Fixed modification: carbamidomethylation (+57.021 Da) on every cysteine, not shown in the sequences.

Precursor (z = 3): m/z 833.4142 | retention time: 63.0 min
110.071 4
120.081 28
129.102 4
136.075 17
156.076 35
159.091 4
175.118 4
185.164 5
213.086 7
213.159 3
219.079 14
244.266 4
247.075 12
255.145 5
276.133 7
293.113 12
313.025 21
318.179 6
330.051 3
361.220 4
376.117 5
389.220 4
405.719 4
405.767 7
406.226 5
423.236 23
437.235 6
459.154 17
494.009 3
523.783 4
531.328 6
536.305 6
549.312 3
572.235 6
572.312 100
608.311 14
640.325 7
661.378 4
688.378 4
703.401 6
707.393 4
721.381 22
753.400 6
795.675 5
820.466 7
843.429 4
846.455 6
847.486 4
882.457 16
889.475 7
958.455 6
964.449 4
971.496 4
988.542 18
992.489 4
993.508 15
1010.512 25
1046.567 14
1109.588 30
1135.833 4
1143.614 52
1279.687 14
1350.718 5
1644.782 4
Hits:
1. DMETIGFAVYEVPPELVGQPAVH - 0.99
Modifications: none
Chemical formula: C114H172N26O35S
Precursor error: +0.3 ppm
Protein match: Calpain-1 catalytic subunit (CAPN1, P07384)
Protein positions: 437-459
Protein's organism: Homo sapiens
Measured neutral mass: 2497.221 Da
Identified fragments: 110.07 (H immonium); 120.08 (F immonium); 136.08 (Y immonium); 156.08 (y1); 185.16 (internal-LV-CO); 213.16 (internal-LV); 219.08 (a2); 247.08 (b2); 255.15 (y2); 276.13 (internal-GFA); 293.11 (internal-YE); 318.18 (internal-IGF); 376.12 (b3); 389.22 (internal-IGFA); 423.24 (y4); 459.15 (b4-H2O); 523.78 (y10++); 536.31 (internal-PPELV); 572.24 (b5-H2O); 572.31 (y11++); 608.31 (y6); 707.39 (y7); 820.47 (y8); 964.45 (b9); 1046.57 (y10); 1143.61 (y11)

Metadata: The sample was obtained from Homo sapiens. The fragments were produced by HCD.